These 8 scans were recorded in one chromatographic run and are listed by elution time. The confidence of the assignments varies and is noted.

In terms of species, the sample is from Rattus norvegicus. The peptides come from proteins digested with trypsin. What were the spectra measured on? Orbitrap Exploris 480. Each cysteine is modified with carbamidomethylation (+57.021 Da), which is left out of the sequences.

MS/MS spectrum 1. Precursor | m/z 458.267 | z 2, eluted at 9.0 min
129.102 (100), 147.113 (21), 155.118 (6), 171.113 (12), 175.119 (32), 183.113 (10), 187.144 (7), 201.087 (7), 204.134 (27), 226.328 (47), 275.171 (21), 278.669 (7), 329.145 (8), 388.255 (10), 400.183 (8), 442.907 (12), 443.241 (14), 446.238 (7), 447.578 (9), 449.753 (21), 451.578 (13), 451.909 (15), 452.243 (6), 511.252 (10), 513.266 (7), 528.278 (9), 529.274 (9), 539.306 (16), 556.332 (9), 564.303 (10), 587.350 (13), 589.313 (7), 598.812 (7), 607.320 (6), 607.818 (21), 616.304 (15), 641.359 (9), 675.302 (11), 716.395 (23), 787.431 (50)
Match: KAEAQIAGK
Confidence in the match: very strong
Other contenders: none in contention
Peak assignments: [(129.102, "y1-H2O"), (147.113, "y1"), (183.113, "b2-NH3"), (204.134, "y2"), (275.171, "y3"), (329.145, "internal EAQ"), (388.255, "y4"), (400.183, "internal AEAQ"), (449.753, "precursor-NH3++"), (511.252, "b5-NH3"), (528.278, "b5"), (587.350, "y6"), (641.359, "b6"), (716.395, "y7"), (787.431, "y8")]

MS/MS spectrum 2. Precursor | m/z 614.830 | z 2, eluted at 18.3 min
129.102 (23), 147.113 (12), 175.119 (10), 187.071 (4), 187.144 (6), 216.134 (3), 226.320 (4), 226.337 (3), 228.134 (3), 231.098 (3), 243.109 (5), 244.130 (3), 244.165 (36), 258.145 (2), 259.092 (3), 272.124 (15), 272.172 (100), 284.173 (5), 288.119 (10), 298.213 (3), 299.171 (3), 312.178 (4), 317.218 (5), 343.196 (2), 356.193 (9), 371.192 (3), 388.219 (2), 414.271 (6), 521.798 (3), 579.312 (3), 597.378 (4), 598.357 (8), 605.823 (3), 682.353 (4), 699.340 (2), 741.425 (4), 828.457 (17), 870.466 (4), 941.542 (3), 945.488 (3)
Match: ADTISKSELHK
Confidence in the match: very strong
Other contenders: none in contention
Source protein: Septin-8 (Septin8, B0BNF1) | Residues: 188-198
Peak assignments: [(129.102, "y1-H2O"), (147.113, "y1"), (187.071, "b2"), (284.173, "y2"), (288.119, "b3"), (521.798, "y9++"), (579.312, "y10++"), (605.823, "precursor-H2O++"), (741.425, "y6"), (828.457, "y7"), (941.542, "y8"), (945.488, "b9")]

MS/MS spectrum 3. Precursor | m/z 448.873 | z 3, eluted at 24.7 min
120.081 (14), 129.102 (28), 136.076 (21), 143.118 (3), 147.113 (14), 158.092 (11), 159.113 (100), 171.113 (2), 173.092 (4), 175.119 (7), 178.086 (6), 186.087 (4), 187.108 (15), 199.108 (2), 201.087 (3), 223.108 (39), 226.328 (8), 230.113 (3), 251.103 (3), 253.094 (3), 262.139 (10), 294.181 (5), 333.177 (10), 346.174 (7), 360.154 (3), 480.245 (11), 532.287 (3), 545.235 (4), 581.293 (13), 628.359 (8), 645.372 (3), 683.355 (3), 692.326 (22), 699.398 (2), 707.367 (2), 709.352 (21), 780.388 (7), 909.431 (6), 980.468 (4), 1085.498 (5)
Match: SYNAEDNEKFK
Confidence in the match: very strong
Other contenders: none in contention
Peak assignments: [(120.081, "Imm-F"), (129.102, "y1-H2O"), (136.076, "Imm-Y"), (147.113, "y1"), (223.108, "a2"), (251.103, "b2"), (294.181, "y2"), (780.388, "y6"), (909.431, "y7"), (980.468, "y8")]

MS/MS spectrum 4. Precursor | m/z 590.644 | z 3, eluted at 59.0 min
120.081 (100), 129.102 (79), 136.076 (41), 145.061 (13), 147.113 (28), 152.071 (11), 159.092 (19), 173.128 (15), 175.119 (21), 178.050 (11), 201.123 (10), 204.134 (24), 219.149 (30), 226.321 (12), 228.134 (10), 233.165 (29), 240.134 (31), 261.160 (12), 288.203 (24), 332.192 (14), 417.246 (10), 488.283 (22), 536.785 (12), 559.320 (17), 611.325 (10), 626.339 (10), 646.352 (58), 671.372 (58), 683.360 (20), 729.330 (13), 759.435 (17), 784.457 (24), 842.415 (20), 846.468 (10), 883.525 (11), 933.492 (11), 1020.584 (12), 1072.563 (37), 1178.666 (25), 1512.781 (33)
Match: GSIFNSGSHVLPLEQGK
Confidence in the match: very strong
Other contenders: none in contention
Peak assignments: [(120.081, "Imm-F"), (129.102, "y1-H2O"), (145.061, "b2"), (147.113, "y1"), (173.128, "internal SI-CO"), (201.123, "internal SI"), (204.134, "y2"), (233.165, "internal IF-CO"), (240.134, "b3-H2O"), (261.160, "internal IF"), (332.192, "y3"), (626.339, "y12++"), (671.372, "y6"), (683.360, "y13++"), (784.457, "y7"), (883.525, "y8"), (1020.584, "y9"), (1512.781, "y14")]

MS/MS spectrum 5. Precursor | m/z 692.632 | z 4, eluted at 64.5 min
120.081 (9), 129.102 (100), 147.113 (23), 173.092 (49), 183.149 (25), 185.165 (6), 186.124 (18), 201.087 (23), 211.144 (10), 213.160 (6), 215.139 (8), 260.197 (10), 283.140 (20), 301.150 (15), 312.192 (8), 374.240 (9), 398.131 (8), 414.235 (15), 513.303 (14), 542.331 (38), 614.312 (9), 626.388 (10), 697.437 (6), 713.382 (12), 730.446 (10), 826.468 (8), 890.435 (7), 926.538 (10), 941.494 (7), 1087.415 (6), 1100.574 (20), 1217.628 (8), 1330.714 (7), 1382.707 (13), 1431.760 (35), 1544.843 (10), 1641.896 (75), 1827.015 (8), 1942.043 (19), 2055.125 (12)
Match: EAATAVAVLLWAM(ox)VARAGGAGAGAAAGVLR
Confidence in the match: weak
Other contenders: none in contention
Peak assignments: [(173.092, "a2"), (201.087, "b2"), (614.312, "b7"), (713.382, "b8"), (826.468, "b9"), (1942.043, "y21"), (2055.125, "y22")]

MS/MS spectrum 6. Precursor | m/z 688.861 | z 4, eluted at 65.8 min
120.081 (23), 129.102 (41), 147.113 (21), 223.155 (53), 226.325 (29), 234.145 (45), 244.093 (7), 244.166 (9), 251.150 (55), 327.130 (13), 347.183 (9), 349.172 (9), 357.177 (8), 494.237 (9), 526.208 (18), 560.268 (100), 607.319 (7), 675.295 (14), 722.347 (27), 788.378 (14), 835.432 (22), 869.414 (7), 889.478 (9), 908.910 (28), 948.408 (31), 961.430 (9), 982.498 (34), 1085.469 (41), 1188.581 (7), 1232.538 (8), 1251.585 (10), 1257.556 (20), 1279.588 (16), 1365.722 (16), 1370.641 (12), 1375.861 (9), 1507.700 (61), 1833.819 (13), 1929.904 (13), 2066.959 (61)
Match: ETQMKDLDVITIPSKDVVMVHEPK
Confidence in the match: weak
Other contenders: none in contention
Peak assignments: [(129.102, "y1-H2O"), (147.113, "y1"), (244.166, "y2"), (961.430, "b8"), (1365.722, "y12")]
Looks chimeric with: HLNEIDLFHCIDPNDSK/3 at m/z 689.66, with y2 234.145, b2 251.150, y3 349.172, b4 494.237, y5 560.268, b5 607.319, y6 675.295, b6 722.347, y7 788.378, b7 835.432, y8 948.408, b8 982.498, y9 1085.469, y10 1232.538, b10 1279.588, b12 1507.700, b15 1833.819, y16 1929.904

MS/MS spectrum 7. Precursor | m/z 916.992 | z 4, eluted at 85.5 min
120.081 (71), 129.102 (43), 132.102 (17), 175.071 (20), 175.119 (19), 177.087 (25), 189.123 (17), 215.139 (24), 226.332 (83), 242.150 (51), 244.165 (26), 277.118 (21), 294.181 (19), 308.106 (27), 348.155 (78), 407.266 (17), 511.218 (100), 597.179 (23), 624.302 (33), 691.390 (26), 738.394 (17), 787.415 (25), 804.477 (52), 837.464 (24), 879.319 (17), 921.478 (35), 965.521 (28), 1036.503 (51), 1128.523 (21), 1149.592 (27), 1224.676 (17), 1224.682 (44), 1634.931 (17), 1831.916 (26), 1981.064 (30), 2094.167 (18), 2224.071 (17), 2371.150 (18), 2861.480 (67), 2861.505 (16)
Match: LIQHAQIPPEDSEIITNMAHLGVPIVTDSTLRR
Confidence in the match: weak
Other contenders: none in contention
Peak assignments: [(175.119, "y1"), (691.390, "b6"), (804.477, "b7"), (1634.931, "y15"), (1981.064, "y18"), (2094.167, "y19"), (2861.480, "y26")]

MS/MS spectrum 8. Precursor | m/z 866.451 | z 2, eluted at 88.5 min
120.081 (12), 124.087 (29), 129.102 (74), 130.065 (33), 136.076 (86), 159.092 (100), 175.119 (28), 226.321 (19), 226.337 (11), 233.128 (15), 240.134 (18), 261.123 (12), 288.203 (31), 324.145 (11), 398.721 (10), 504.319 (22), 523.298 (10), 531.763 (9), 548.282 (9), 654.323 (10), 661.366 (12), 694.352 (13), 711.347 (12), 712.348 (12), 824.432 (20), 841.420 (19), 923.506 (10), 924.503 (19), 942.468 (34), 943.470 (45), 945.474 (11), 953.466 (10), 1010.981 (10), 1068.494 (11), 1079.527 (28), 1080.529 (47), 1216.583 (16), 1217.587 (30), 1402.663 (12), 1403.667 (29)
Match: KMYESFIESLPFLK
Confidence in the match: weak
Other contenders: none in contention
Peak assignments: [(120.081, "Imm-F"), (129.102, "y1-H2O"), (136.076, "Imm-Y"), (504.319, "y4"), (654.323, "b11-H2O++")]
Looks chimeric with: YPIEHGIITNWDDMEKIWHHTFYNELR/4 at m/z 865.16, with y1 175.119, b2 261.123, y2 288.203, y5 694.352, y6 841.420, y7 942.468, y8 1079.527, y9 1216.583, y10 1402.663